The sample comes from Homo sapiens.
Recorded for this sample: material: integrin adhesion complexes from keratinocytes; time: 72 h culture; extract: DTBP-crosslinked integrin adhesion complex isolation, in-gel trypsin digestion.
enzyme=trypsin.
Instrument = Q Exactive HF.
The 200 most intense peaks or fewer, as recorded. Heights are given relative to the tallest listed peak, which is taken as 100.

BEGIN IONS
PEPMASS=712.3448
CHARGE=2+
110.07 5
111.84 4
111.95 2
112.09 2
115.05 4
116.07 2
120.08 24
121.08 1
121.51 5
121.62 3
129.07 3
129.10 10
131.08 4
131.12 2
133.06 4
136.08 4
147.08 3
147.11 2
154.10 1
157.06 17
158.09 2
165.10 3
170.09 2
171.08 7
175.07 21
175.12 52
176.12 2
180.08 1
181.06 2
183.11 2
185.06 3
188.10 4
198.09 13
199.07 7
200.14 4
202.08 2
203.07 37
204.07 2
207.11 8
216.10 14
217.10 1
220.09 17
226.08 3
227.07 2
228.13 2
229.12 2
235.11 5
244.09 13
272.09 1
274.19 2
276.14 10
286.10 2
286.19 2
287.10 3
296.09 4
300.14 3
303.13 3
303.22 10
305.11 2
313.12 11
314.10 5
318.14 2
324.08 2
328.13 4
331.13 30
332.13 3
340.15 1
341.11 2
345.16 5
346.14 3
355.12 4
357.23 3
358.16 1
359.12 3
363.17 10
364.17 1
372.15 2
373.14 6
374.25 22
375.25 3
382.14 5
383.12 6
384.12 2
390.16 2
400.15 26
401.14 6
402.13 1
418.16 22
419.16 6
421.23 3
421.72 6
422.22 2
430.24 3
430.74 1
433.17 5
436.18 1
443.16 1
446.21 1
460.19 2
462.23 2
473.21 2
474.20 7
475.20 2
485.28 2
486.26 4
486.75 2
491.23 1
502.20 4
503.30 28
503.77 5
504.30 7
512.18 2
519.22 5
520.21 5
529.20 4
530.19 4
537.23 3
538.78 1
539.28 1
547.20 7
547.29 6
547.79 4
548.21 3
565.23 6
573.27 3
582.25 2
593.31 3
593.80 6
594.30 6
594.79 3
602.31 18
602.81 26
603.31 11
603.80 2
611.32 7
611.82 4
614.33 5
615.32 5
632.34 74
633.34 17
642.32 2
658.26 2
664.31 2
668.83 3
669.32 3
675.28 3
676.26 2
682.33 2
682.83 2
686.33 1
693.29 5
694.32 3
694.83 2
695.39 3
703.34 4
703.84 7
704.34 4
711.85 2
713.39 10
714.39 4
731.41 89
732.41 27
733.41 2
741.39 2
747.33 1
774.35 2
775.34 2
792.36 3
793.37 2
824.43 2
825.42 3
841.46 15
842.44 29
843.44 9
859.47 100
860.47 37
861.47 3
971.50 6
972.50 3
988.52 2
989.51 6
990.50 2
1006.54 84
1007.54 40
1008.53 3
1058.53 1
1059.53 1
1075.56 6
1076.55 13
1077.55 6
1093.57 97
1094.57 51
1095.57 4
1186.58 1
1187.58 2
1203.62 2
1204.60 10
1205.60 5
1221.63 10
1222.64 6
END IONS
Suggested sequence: SDQSFQVEEAKR
ID confidence: confident, 99%
Mods: none; Elemental formula: C59H94N18O23; Calculated monoisotopic mass: 1422.6739 Da; Intensity explained: 80%; Protein: Laminin subunit gamma-2 (LAMC2, Q13753); Location: 862-873
Marked peaks: 175.12 y1 | 303.22 y2 | 374.25 y3 | 503.30 y4 | 632.34 y5 | 731.41 y6 | 859.47 y7 | 430.24 y7(2+) | 1006.54 y8 | 503.77 y8(2+) | 1093.57 y9 | 547.29 y9(2+) | 1221.63 y10 | 611.32 y10(2+) | 668.83 y11(2+) | 203.07 b2 | 331.13 b3 | 418.16 b4 | 565.23 b5 | 693.29 b6 | 792.36 b7 | 158.09 y1-NH3 | 286.19 y2-NH3 | 357.23 y3-NH3 | 485.28 y4-H2O | 614.33 y5-H2O | 615.32 y5-NH3 | 714.39 y6-NH3 | 841.46 y7-H2O | 842.44 y7-NH3 | 421.23 y7-H2O(2+) | 421.72 y7-NH3(2+) | 989.51 y8-NH3 | 1075.56 y9-H2O | 1076.55 y9-NH3 | 538.78 y9-NH3(2+) | 1203.62 y10-H2O | 1204.60 y10-NH3 | 602.31 y10-H2O(2+) | 602.81 y10-NH3(2+) | 185.06 b2-H2O | 313.12 b3-H2O | 314.10 b3-NH3 | 400.15 b4-H2O | 675.28 b6-H2O | 676.26 b6-NH3 | 774.35 b7-H2O | 175.07 a2 | 303.13 a3 | 390.16 a4 | 537.23 a5 | 703.34 parent-H2O(2+) | 703.84 parent-NH3(2+) | 188.10 QS-CO internal | 198.09 QS-H2O internal | 200.14 AK internal | 207.11 SF-CO internal | 216.10 QS internal | 217.10 SF-H2O internal | 228.13 QV internal | 229.12 VE internal | 235.11 SF internal | 244.09 DQ internal | 276.14 FQ internal | 340.15 VEE-H2O internal | 345.16 QSF-H2O internal | 358.16 VEE internal | 363.17 QSF internal | 462.23 SFQV internal | 491.23 QSFQ internal | 112.09 immonium R-NH3 | 120.08 immonium F | 121.08 immonium F isotope | 176.12 y1 isotope | 204.07 b2 isotope | 332.13 b3 isotope | 364.17 QSF internal isotope | 375.25 y3 isotope | 419.16 b4 isotope | 422.22 y7-NH3(2+) isotope | 504.30 y4 isotope | 539.28 y9-NH3(2+) isotope | 547.79 y9(2+) isotope | 603.31 y10-NH3(2+) isotope | 603.80 y10-NH3(2+) 2nd isotope | 611.82 y10(2+) isotope | 633.34 y5 isotope | 669.32 y11(2+) isotope | 704.34 parent-NH3(2+) isotope | 732.41 y6 isotope | 733.41 y6 2nd isotope | 793.37 b7 isotope | 843.44 y7-NH3 isotope | 860.47 y7 isotope | 861.47 y7 2nd isotope | 990.50 y8-NH3 isotope | 1007.54 y8 isotope | 1077.55 y9-NH3 isotope | 1094.57 y9 isotope | 1095.57 y9 2nd isotope | 1205.60 y10-NH3 isotope | 1222.64 y10 isotope